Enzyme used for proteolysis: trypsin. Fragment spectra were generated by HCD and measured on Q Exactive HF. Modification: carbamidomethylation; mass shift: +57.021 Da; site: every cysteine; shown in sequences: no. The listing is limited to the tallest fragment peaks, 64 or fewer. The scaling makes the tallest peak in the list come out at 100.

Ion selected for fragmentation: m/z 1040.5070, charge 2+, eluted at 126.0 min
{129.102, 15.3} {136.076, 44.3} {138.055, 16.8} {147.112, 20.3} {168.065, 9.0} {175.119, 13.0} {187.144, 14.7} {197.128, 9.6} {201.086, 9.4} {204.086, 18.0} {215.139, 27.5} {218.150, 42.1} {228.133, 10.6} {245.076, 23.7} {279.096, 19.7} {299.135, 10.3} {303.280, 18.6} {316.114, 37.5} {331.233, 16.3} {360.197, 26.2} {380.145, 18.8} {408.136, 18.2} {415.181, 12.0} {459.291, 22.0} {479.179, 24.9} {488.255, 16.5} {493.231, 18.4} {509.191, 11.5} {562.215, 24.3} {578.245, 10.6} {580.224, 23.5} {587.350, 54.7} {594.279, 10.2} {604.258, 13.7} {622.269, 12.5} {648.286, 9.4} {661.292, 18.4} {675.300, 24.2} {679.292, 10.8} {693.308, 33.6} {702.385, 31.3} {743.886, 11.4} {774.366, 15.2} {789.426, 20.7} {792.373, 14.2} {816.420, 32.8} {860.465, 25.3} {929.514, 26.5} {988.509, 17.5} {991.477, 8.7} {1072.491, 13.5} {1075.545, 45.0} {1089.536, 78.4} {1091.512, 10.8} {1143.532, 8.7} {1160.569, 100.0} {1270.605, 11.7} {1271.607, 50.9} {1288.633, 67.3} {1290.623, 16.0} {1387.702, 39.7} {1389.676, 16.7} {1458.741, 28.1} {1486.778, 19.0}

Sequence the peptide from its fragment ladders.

The 2+ precursor ion, m/z 1040.5070, has neutral mass 2078.999 Da.

Beginning at water plus a proton (19.018), read the y ions from the C-terminus:
y1 147.112: +128.094 = K
y2 218.150: +71.038 = A
y3 331.233: +113.083 = L/I
y4 459.291: +128.058 = Q
y 587.350: +128.059 = a gap, perhaps Q, or A + G
y 702.385: +115.035 = D
y 816.420: +114.035 = N
y 929.514: +113.094 = L/I
y 1089.536: +160.022 = C(+57.02)
y 1160.569: +71.033 = A
y 1288.633: +128.064 = Q
y 1387.702: +99.069 = V
y 1458.741: +71.039 = A
Delta (MH+ - last y): 621.27 = a gap of unknown composition

From a start of one proton (1.007), the b ions read from the N-terminal end:
b2 215.139: +214.132 = a gap, perhaps L/I + T
b4 493.231: +278.092 = a gap, perhaps D + Y, or F + M, or M + M(+15.99)
b5 622.269: +129.038 = E
b6 693.308: +71.039 = A
b7 792.373: +99.065 = V
b9 991.477: +199.104 = a gap, perhaps A + Q

So far the sequence reads (214.132 Da)(278.092 Da)EAVQACLND(128.059 Da)QLAK, with masses in place of the unread parts. Any L could be I.

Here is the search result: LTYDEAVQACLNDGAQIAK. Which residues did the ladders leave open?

214.132: LT, 214.132 by calculation
278.092: YD, 278.090 by calculation
128.059: GA, 128.059 by calculation
Its calculated mass is 2078.994 Da, and the precursor gives 2078.999.

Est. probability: 99%
Assigned peaks: {"y1-H2O": 129.102, "Imm-Y": 136.076, "y1": 147.112, "a2": 187.144, "b2-H2O": 197.128, "internal EA": 201.086, "b2": 215.139, "y2": 218.150, "internal VQ": 228.133, "internal DE": 245.076, "internal YD": 279.096, "internal DEA": 316.114, "y3": 331.233, "b3-H2O": 360.197, "internal TYD": 380.145, "internal DEAV": 415.181, "y4": 459.291, "internal YDEA": 479.179, "b4": 493.231, "internal TYDE": 509.191, "y6": 587.350, "a5": 594.279, "b5-H2O": 604.258, "b5": 622.269, "b6-H2O": 675.300, "b6": 693.308, "y7": 702.385, "b7-H2O": 774.366, "b7": 792.373, "y8": 816.420, "y9": 929.514, "b9": 991.477, "y10": 1089.536, "y11-NH3": 1143.532, "y11": 1160.569, "y12-H2O": 1270.605, "y12-NH3": 1271.607, "y12": 1288.633, "y13": 1387.702, "y14": 1458.741}